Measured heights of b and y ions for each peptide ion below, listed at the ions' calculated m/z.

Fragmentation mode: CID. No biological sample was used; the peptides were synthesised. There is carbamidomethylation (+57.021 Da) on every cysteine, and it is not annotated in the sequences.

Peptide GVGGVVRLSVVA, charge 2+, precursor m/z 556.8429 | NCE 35
189.1234 ... 9 y2
271.1401 ... 2 b4
288.1918 ... 6 y3
313.1927 ... 1 b7(2+)
370.2085 ... 7 b5
375.2238 ... 2 y4
413.2507 ... 2 b9(2+)
462.7849 ... 30 b10(2+)
469.2769 ... 6 b6
478.7980 ... 6 y10(2+)
488.3079 ... 2 y5
512.3191 ... 100 b11(2+)
528.3322 ... 3 y11(2+)
625.3780 ... 4 b7
644.4090 ... 6 y6
738.4621 ... 6 b8
743.4774 ... 16 y7
825.4941 ... 22 b9
842.5458 ... 1 y8
924.5625 ... 54 b10
956.5887 ... 4 y10

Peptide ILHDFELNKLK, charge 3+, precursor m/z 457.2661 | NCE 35
227.1754 ... 5 b2
251.6710 ... 1 y4(2+)
308.2130 ... 4 y5(2+)
364.2343 ... 5 b3
378.1898 ... 2 b6(2+)
388.2918 ... 1 y3
446.2686 ... 13 y7(2+)
479.2613 ... 3 b4
491.7533 ... 2 b8(2+)
502.3347 ... 8 y4
503.7820 ... 6 y8(2+)
572.3115 ... 100 y9(2+)
612.3428 ... 3 b10(2+)
615.4188 ... 5 y5
628.8535 ... 14 y10(2+)
755.3723 ... 5 b6
891.5298 ... 1 y7

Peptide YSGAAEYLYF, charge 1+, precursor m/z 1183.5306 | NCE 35
450.1983 ... 2 b5
579.2409 ... 10 b6
605.2970 ... 6 y4
734.3396 ... 2 y5
742.3043 ... 19 b7
805.3767 ... 1 y6
855.3883 ... 70 b8
933.4352 ... 2 y8
1018.4517 ... 100 b9

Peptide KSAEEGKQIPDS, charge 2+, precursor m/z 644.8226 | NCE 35
216.1343 ... 1 b2
318.1296 ... 43 y3
416.2140 ... 3 b4
431.2137 ... 5 y4
486.2614 ... 7 b9(2+)
501.7405 ... 1 y9(2+)
534.7878 ... 11 b10(2+)
537.2591 ... 7 y10(2+)
545.2566 ... 7 b5
559.2722 ... 5 y5
580.7751 ... 3 y11(2+)
592.3013 ... 40 b11(2+)
602.2780 ... 7 b6
687.3672 ... 2 y6
730.3730 ... 6 b7
744.3887 ... 9 y7
858.4316 ... 5 b8
873.4312 ... 4 y8
971.5156 ... 100 b9
1002.4738 ... 4 y9
1073.5110 ... 5 y10
1160.5430 ... 9 y11